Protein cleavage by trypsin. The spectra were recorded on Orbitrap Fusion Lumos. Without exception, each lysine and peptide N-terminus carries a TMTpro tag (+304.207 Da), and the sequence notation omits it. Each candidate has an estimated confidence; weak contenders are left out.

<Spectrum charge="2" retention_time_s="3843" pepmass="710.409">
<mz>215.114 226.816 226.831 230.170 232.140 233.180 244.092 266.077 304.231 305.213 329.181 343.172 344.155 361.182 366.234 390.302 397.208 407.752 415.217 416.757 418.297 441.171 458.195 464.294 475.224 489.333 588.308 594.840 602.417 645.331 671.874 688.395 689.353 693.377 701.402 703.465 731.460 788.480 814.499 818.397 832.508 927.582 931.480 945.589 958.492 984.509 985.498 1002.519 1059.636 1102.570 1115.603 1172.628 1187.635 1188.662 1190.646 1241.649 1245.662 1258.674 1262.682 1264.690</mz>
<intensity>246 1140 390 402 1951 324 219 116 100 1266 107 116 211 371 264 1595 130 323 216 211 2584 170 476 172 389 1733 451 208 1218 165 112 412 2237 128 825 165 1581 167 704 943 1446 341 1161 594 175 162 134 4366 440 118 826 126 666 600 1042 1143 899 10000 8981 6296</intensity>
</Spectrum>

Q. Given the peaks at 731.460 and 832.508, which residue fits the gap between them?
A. The peaks are 101.048 apart, matching threonine (T) with residue mass 101.048.

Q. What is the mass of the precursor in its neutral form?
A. The expression (m/z − 1.00728) × 2 evaluates to 1418.803 Da.

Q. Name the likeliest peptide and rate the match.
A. {"IAIETLNEGR": "high"}

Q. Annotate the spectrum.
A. 215.114 [y2-NH3], 232.140 [y2], 244.092 [NE internal], 305.213 [cleaved tag], 329.181 [TLN internal], 343.172 [y3-H2O], 344.155 [y3-NH3], 361.182 [y3], 390.302 [a1], 415.217 [AIET internal], 418.297 [b1], 458.195 [y4-NH3], 475.224 [y4], 489.333 [b2], 588.308 [y5], 602.417 [b3], 689.353 [y6], 701.402 [precursor-H2O²⁺], 703.465 [a4], 731.460 [b4], 814.499 [b5-H2O], 818.397 [y7], 832.508 [b5], 927.582 [b6-H2O], 931.480 [y8], 945.589 [b6], 984.509 [y9-H2O], 985.498 [y9-NH3], 1002.519 [y9], 1059.636 [b7]

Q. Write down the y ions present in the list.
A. y2, y3, y4, y5, y6, y7, y8 and y9.

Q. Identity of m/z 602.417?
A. Ion: b3. m/z: 602.417. Corresponds to the first 3 residues (IAI), charge 1+.